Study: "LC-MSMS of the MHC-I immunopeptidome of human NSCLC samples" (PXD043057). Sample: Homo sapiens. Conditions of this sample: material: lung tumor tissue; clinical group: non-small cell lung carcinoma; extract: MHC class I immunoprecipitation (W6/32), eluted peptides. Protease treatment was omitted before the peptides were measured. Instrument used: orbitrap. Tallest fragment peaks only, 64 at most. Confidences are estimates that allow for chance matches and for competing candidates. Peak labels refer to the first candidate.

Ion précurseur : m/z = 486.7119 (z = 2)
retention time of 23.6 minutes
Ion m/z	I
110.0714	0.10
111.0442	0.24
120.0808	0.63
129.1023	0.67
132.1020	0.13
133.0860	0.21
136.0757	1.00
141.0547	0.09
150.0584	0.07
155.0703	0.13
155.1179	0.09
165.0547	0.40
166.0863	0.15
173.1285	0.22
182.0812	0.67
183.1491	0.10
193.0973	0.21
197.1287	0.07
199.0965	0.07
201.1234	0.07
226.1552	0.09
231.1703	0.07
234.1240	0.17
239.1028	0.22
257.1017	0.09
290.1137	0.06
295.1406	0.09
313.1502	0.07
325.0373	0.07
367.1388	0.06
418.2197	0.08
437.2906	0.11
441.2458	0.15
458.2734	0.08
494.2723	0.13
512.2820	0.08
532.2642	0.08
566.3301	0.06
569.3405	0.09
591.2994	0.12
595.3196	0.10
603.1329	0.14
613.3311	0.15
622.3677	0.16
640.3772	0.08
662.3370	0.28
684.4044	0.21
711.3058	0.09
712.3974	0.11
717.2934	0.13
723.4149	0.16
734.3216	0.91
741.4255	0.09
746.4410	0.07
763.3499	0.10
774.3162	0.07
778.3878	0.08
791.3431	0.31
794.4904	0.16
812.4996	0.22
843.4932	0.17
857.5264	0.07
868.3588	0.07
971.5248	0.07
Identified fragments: y1 +Y 182.08; y2 +G 239.10; y7 711.31; b3 +NFR 418.22; b5 +GG 532.26; b7 +SD 734.32; b8 +G 791.34; b7-NH3 717.29; b8-NH3 774.32; a2 234.12; a8 763.35; imm(F) 120.08; imm(Y) 136.08
Match: NFRGGSDGY, 99%
PTMs: none
Chemical formula: C41H57N13O15
Precursor error: -0.5 ppm
Intensity explained: 40%
Neutral mass: 971.409 Da
Order not fixed by the main ion series: N1-F2, S6-D7
Probably mixed in: KPSQKATVL, 2+, precursor 486.30. Ions: y1 132.10; b2 226.16; y2 231.17; b4 441.25; b5 569.34; b6 640.38; b7 741.43; y7 746.44; y8 843.49